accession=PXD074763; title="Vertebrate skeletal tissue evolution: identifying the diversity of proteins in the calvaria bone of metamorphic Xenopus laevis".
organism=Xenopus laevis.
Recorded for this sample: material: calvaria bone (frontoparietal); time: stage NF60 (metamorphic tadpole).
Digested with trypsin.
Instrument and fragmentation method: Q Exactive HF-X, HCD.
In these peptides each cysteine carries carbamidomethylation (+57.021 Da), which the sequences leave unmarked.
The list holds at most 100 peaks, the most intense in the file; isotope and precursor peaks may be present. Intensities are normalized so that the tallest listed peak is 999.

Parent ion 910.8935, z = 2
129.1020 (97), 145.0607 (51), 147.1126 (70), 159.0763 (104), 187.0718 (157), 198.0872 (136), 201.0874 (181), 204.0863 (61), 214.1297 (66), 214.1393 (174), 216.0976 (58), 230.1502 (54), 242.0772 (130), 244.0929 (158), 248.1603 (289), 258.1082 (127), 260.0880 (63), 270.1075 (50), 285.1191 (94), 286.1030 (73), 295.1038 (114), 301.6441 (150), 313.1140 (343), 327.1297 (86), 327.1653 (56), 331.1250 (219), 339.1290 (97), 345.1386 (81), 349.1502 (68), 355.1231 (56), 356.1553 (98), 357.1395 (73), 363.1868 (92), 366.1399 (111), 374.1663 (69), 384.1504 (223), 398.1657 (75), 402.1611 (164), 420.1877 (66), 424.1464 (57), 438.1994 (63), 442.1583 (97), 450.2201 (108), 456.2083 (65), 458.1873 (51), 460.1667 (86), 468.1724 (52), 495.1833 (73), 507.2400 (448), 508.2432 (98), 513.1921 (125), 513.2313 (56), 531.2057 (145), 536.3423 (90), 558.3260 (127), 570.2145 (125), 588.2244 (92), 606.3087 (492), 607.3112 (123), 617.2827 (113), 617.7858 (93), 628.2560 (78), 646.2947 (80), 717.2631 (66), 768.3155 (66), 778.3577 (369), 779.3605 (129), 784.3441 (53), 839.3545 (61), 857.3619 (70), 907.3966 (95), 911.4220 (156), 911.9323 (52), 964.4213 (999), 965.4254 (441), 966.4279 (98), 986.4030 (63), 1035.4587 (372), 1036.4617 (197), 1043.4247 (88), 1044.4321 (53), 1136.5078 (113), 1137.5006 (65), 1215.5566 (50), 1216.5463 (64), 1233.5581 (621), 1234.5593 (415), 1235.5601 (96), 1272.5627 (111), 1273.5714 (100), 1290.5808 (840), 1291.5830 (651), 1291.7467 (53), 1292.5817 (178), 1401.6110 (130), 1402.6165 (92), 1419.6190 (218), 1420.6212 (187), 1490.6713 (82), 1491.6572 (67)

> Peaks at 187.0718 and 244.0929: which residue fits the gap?
The residue matching the gap of 57.0211 is glycine (G), residue mass 57.0215.

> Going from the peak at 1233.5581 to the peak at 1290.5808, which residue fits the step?
The spacing of 57.0227 matches glycine (G), whose residue mass is 57.0215.

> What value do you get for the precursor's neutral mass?
1819.772 Da, i.e. (m/z − 1.00728) × 2.

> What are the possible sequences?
{"ADGSAEGPTAGEGDVGSDTK": "confident, 99%"}

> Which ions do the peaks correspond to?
[(964.42, "y10"), (1290.58, "y14"), (1291.58, "y14 iso1"), (1233.56, "y13"), (606.31, "y6"), (507.24, "y5"), (965.43, "y10 iso1"), (1234.56, "y13 iso1"), (1035.46, "y11"), (778.36, "y8"), (313.11, "b4-18"), (248.16, "y2"), (384.15, "b5-18"), (331.13, "b4"), (1419.62, "y15"), (1036.46, "y11 iso1"), (1420.62, "y15 iso1"), (201.09, "int AE"), (1292.58, "y14 iso2"), (402.16, "b5"), (244.09, "b3"), (187.07, "b2"), (531.21, "b6"), (1401.61, "y15-18"), (242.08, "int DGS-18"), (779.36, "y8 iso1"), (258.11, "int AEG"), (570.21, "b7-18"), (513.19, "b6-18"), (607.31, "y6 iso1"), (1136.51, "y12"), (617.28, "y13(2+)"), (1272.56, "y14-18"), (450.22, "y4"), (159.08, "a2"), (1273.57, "y14-18 iso1"), (508.24, "y5 iso1"), (966.43, "y10 iso2"), (129.10, "y1-18"), (1235.56, "y13 iso2"), (907.40, "y9"), (617.79, "y13(2+) iso1"), (363.19, "y3"), (1402.62, "y15-18 iso1"), (588.22, "b7"), (1043.42, "b12"), (1490.67, "y16"), (345.14, "int GSAE"), (857.36, "b10"), (147.11, "y1"), (374.17, "a5"), (768.32, "b9-18"), (456.21, "int PTAGE"), (260.09, "int DGS"), (839.35, "b10-18"), (216.10, "a3"), (513.23, "int PTAGEG"), (327.17, "int GPTA"), (230.15, "y2-18"), (1044.43, "b12 iso1"), (145.06, "int GS"), (1215.56, "y13-18")]

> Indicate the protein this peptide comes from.
Chloride intracellular channel protein 6 isoform X1 (LOC108707869, A0A8J0UC75), residues 538 to 557; the same sequence is also encoded elsewhere (other genes: 1).

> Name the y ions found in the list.
y1, y2, y3, y4, y5, y6, y8, y9, y10, y11, y12, y13, y14, y15 and y16.

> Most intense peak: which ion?
m/z 964.4213 is labelled y10, which refers to the last 10 residues (GEGDVGSDTK), charge 1+.

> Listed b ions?
b2, b3, b4, b5, b6, b7, b10 and b12.